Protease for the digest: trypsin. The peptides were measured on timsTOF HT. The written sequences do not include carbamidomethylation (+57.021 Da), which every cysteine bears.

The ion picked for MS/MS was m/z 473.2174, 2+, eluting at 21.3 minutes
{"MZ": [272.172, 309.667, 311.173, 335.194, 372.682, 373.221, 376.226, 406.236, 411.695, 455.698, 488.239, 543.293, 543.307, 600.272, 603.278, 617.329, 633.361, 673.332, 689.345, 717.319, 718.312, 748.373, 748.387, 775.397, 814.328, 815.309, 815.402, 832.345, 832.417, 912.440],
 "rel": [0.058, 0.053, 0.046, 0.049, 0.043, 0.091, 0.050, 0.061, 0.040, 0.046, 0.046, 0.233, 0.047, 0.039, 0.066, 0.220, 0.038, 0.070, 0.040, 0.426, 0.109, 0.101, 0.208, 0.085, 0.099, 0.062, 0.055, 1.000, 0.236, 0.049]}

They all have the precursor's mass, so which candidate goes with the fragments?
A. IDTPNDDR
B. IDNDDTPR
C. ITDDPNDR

The answer is B, IDNDDTPR. Matched b and y fragment ions: 2 for A, 5 for B and 1 for C.

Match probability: 99%
Fragment annotation: y7 = 832.345; y6 = 717.319; y7-H2O = 814.328; y3 = 373.221; y5 = 603.278; y7-NH3 = 815.309; y2 = 272.172